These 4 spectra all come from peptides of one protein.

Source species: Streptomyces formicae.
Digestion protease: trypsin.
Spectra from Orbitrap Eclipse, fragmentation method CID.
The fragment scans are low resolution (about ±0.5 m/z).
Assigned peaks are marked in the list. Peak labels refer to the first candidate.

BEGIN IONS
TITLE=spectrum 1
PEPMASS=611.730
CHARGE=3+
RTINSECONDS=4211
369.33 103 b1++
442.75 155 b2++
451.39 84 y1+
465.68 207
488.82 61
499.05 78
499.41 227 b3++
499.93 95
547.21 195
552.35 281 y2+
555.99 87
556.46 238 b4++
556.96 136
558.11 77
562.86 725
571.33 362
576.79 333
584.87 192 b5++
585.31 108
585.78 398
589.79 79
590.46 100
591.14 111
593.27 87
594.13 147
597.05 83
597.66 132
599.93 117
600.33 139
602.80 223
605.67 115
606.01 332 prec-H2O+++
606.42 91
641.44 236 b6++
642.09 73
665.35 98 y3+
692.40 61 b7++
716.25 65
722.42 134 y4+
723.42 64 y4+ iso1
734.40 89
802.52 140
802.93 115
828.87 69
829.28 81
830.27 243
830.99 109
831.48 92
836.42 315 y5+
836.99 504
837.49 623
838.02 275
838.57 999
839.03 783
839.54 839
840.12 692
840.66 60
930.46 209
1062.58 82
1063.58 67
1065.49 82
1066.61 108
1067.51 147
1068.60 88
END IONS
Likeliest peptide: [+304.2071]-K[+304.2071]FINGLTK[+304.2071] (prob. 99%)

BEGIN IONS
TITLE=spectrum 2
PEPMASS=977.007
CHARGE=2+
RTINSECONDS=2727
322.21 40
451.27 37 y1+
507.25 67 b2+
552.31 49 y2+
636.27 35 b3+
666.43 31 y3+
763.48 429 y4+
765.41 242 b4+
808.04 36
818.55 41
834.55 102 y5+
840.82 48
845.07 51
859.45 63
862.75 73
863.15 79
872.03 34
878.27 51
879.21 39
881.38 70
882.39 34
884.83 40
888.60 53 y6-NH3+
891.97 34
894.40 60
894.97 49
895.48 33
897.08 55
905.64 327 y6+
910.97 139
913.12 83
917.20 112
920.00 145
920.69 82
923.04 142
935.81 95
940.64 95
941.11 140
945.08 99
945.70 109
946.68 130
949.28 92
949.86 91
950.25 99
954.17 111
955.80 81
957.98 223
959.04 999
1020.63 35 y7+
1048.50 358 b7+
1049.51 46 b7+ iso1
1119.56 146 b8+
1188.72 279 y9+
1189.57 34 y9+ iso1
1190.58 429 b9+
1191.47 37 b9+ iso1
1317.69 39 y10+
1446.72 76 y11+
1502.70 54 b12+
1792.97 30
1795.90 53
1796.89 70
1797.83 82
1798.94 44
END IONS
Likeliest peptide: [+304.2071]-SDEEPADAAPNTK[+304.2071] (prob. 99%)

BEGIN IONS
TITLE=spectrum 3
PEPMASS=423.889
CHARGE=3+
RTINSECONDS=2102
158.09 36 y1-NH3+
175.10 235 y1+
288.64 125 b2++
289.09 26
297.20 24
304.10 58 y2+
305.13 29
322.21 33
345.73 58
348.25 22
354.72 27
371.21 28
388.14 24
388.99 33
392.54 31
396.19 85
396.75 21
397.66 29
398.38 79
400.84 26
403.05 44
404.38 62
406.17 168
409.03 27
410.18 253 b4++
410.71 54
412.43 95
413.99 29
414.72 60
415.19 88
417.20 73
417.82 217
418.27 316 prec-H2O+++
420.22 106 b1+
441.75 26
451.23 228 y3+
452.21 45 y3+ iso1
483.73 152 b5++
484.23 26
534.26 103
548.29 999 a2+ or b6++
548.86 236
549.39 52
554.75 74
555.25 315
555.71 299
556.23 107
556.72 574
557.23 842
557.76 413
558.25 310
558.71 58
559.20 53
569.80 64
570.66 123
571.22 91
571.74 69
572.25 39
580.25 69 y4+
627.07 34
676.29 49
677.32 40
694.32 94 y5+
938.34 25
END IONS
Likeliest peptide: [+304.2071]-DRNEFER (prob. 99%)

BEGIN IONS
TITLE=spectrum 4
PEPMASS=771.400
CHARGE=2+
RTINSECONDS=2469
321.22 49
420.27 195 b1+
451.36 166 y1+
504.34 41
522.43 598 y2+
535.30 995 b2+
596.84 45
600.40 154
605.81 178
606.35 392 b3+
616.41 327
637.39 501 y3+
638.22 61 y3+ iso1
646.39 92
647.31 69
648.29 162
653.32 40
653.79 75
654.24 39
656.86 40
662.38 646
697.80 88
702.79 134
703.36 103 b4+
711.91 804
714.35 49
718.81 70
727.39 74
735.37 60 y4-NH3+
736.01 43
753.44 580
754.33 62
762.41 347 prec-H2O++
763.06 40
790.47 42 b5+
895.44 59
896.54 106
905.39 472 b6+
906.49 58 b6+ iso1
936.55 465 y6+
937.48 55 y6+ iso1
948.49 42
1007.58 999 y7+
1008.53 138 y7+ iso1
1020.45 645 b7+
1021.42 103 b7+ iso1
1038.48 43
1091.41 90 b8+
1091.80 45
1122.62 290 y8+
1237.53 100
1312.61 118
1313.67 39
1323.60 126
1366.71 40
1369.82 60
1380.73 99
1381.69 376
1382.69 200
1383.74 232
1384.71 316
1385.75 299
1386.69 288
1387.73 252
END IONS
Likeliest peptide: [+304.2071]-DDAPSDDAK[+304.2071] (prob. 99%)

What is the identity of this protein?
Membrane protein insertase YidC (KY5_4060c, A0A291QBY2).

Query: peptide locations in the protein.
DRNEFER (301-307), KFINGLTK (308-315), DDAPSDDAK (371-379), SDEEPADAAPNTK (385-397).

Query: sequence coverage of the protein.
37/435 residues (9%).